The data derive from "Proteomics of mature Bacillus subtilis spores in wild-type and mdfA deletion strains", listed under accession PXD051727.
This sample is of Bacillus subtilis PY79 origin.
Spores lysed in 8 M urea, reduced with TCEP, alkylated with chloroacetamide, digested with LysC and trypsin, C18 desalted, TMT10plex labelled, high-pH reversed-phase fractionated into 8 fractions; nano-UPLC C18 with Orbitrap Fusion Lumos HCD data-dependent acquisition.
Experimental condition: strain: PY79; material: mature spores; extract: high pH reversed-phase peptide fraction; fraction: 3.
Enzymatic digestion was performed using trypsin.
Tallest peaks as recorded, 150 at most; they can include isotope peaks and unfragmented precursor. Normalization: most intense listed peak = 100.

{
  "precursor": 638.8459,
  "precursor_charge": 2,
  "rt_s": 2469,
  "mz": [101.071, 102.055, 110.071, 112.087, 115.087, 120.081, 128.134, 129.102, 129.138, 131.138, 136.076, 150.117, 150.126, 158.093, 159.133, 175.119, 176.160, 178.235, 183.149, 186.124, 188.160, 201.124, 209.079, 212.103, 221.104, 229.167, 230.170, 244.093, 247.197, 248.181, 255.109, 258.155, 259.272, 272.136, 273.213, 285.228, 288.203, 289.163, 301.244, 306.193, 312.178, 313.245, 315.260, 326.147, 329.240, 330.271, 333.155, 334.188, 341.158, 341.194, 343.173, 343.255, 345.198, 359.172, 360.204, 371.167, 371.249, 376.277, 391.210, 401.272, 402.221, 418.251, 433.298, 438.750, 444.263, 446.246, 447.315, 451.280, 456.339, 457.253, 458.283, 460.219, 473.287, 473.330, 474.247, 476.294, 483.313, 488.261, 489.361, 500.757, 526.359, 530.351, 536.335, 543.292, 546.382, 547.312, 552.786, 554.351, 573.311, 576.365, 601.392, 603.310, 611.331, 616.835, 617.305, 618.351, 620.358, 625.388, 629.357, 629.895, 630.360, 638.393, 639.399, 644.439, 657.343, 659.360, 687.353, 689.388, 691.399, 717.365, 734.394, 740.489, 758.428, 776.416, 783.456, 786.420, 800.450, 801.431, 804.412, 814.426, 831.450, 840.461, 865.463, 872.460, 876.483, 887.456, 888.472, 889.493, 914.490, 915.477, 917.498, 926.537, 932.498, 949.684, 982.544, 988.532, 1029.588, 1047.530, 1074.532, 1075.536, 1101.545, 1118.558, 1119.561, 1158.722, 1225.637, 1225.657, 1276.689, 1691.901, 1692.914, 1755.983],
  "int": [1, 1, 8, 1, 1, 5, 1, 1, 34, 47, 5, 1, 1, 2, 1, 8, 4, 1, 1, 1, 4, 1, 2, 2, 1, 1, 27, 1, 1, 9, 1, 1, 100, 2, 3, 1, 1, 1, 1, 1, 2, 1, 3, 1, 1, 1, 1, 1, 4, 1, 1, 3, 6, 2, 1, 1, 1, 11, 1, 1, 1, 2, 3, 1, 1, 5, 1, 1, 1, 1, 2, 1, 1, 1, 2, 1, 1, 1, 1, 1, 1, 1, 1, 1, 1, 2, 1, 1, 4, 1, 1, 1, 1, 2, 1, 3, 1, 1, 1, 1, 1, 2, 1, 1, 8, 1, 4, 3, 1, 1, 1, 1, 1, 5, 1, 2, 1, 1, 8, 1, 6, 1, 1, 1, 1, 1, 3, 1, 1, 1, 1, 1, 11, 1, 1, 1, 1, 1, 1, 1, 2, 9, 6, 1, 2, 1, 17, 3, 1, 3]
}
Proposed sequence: [+229.1629]-DTPNFIANR
Confidence: confident
Alternative assignments: n/a
Modified residues: a TMT 6/10/11-plex tag on the N-terminus | Chemical formula: C53[13C]4H90N15[15N]O17 | Bonds covered: 8 of 8 | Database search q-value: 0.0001 | Species: Bacillus subtilis | Precursor neutral mass: 1275.677 Da | Stretches of unproven order: none
Identified fragments:
ion	m/z
immonium R-NH3	112.087
immonium F	120.081
reporter	128.134
reporter	129.138
reporter	131.138
y1-NH3	158.093
y1	175.119
intact tag	230.170
y2-NH3	272.136
y2	289.163
y3-NH3	343.173
b1	345.198
y3	360.204
a2	418.251
b2	446.246
y4	473.287
y5	620.358
b4	657.343
y6-NH3	717.365
y6	734.394
a5	776.416
b5	804.412
y7-NH3	814.426
y7	831.450
y8-H2O	914.490
y8-NH3	915.477
b6	917.498
y8	932.498
b7	988.532
precursor	1276.689